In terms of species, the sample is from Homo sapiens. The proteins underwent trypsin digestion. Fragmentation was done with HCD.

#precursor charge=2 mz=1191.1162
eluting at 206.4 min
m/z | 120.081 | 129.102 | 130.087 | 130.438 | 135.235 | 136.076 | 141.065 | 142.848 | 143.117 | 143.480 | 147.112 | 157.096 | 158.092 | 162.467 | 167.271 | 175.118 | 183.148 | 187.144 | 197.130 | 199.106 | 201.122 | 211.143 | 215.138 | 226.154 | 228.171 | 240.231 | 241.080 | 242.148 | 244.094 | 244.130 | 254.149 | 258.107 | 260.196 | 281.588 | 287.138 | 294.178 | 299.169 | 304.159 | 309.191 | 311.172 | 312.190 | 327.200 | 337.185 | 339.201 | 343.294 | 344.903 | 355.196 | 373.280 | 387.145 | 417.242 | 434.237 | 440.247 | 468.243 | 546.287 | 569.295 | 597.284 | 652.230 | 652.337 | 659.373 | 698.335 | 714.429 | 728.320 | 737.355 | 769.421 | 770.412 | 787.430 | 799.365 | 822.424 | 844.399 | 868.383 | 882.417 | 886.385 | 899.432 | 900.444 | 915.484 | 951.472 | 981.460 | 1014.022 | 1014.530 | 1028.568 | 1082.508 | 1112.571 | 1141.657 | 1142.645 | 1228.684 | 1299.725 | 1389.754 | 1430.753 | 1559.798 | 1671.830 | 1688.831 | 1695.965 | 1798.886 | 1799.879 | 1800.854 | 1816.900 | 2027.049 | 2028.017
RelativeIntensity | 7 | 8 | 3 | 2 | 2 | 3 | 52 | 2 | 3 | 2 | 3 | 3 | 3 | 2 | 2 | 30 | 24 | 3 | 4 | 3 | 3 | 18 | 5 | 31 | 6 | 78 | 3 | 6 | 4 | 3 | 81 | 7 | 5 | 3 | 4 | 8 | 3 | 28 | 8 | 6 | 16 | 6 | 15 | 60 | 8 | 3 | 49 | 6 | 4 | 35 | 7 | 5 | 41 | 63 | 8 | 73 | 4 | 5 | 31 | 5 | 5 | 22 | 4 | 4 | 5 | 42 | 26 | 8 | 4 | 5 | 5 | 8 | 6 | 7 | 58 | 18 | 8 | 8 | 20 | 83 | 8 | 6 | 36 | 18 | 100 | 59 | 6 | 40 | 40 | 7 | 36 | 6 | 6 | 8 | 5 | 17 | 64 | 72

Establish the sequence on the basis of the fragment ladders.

The precursor appears at m/z 1191.1162 with charge 2+; its neutral mass is 2380.218 Da.

y series read C-terminus first; origin at water plus a proton (19.018):
y1 175.118: +156.100 = R
y2 304.159: +129.041 = E
y3 417.242: +113.083 = L/I
y4 546.287: +129.045 = E
y5 659.373: +113.086 = L/I
y6 787.430: +128.057 = Q
y7 915.484: +128.054 = Q
y8 1028.568: +113.084 = L/I
y9 1141.657: +113.089 = L/I
y10 1228.684: +87.027 = S
y11 1299.725: +71.041 = A
y12 1430.753: +131.028 = M
y13 1559.798: +129.045 = E
y14 1688.831: +129.033 = E
y15 1816.900: +128.069 = Q
y17 2027.049: +210.149 = a mass that would fit L/I + P
From the final y ion to the whole peptide (MH+): 354.18 = a gap (residues unknown)

b series from the N-terminal end, starting value H+ (1.007):
b1 141.065: +140.058 = P with the terminal +43.01
b2 254.149: +113.084 = L/I
b3 355.196: +101.047 = T
b ion 822.424: +467.228 = a gap (residues unknown)
b ion 951.472: +129.048 = E
b ion 1082.508: +131.036 = M

Partial sequence: [+43.0058]-PLT[210.149]QEEMASLLQQLELER. L is written for L/I.

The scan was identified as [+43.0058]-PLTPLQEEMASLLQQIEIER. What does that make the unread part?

PL accounts for the 210.149 gap (calc. 210.137).
Total: 2380.231 Da calculated, 2380.218 Da from the precursor.

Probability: 99%
Peak identities: 1228.684 (y10+), 1028.568 (y8+), 254.149 (b2+), 597.284 (PLQEE internal), 2027.049 (y17+), 546.287 (y4+), 339.201 (PLQ internal), 1299.725 (y11+), 915.484 (y7+), 141.065 (b1+), 355.196 (b3+), 787.430 (y6+), 468.243 (PLQE internal), 1559.798 (y13+), 1430.753 (y12+), 1688.831 (y14+), 1141.657 (y9+), 417.242 (y3+), 226.154 (a2+), 659.373 (y5+), 175.118 (y1+), 304.159 (y2+), 183.148 (PL-CO internal), 728.320 (PLQEEM internal), 211.143 (PL internal), 951.472 (b8+), 1816.900 (y15+), 312.190 (LTP internal), 337.185 (b3-H2O+), 822.424 (b7+), 294.178 (LTP-H2O internal), 1082.508 (b9+), 1799.879 (y15-NH3+), 1014.022 (y17++), 1671.830 (y14-NH3+), 258.107 (QE internal), 900.444 (y15-NH3++), 434.237 (b4-H2O+), 327.200 (a3+), 1112.571 (y19-NH3++), 1798.886 (y15-H2O+), 242.148 (LQ internal), 440.247 (TPLQ internal), 770.412 (y6-NH3+), 215.138 (LT internal), 769.421 (y6-H2O+), 287.138 (y2-NH3+), 201.122 (SL internal), 199.106 (TP internal), 187.144 (LT-CO internal), 158.092 (y1-NH3+)